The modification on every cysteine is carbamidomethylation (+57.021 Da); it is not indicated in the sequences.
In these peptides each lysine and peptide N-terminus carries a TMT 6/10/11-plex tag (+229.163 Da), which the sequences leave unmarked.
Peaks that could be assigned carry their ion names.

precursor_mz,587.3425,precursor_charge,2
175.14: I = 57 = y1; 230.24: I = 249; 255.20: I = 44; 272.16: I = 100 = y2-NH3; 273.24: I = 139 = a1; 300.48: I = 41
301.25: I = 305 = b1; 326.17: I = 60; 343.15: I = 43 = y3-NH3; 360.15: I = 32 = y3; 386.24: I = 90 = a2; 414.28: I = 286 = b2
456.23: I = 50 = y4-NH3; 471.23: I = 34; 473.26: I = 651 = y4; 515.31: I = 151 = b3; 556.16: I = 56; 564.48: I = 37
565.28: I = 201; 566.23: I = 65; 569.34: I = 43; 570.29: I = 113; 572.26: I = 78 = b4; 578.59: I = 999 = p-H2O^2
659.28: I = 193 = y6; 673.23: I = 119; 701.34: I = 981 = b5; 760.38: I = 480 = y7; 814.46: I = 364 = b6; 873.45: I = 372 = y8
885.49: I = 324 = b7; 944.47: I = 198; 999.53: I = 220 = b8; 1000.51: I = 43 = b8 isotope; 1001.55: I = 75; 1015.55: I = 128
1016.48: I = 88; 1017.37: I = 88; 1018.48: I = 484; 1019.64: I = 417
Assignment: AITGELANR
How sure: almost certain, 99%
Next best: none
Formula: C47[13C]4H89N14[15N]O16 | Monoisotopic mass: 1172.6716 Da | Share of listed intensity explained: 70% | Bond coverage: 8 of 8 | Protein match: Narbonolide/10-deoxymethynolide synthase PikA1 (PAPYR_8948, A0ABQ8U9J5) | Position in protein: 2766-2774 | Organism: Paratrimastix pyriformis | Measured neutral mass: 1172.670 Da

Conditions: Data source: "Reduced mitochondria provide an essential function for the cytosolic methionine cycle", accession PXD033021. The sample comes from Paratrimastix pyriformis. Sample conditions: material: cells; tmt channels: differential centrifugation subcellular fractions (LOPIT). The peptides come from proteins digested with trypsin. Instrument: Orbitrap Fusion; fragmentation: CID. Fragment tolerance: 0.5 m/z.